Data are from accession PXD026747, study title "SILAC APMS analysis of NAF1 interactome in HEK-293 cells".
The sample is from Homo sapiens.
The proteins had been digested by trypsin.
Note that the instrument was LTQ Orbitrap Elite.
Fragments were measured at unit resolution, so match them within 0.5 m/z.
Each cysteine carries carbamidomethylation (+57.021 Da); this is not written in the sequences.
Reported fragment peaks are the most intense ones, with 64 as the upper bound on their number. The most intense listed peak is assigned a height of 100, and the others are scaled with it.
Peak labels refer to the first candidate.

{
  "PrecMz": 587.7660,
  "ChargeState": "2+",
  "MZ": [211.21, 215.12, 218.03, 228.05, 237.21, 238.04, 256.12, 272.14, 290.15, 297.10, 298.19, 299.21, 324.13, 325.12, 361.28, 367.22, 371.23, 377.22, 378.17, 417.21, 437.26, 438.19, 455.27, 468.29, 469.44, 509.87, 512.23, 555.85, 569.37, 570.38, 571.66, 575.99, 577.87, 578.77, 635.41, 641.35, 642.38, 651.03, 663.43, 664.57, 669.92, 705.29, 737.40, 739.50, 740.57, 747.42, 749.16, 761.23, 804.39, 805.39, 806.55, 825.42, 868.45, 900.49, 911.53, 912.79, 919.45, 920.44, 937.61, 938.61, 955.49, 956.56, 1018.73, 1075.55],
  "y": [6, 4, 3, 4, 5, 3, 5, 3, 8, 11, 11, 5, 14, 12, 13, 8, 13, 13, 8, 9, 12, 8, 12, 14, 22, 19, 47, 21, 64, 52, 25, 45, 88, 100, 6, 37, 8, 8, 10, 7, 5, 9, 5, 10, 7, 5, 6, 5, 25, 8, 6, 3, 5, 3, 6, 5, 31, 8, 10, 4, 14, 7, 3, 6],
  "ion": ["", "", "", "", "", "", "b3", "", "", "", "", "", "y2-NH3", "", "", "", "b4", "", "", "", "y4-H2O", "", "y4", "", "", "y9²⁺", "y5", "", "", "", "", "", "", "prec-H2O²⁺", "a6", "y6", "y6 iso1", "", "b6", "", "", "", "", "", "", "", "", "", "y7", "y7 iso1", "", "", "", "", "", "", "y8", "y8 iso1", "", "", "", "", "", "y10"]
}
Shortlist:
- VGVDYEGGGCR(+6) [99%]
Mods: a heavy SILAC label on R11
Explained intensity: 38%
Bonds covered: 7 of 10
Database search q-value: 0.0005
Species: Homo sapiens
Order not fixed by the main ion series: G8-R11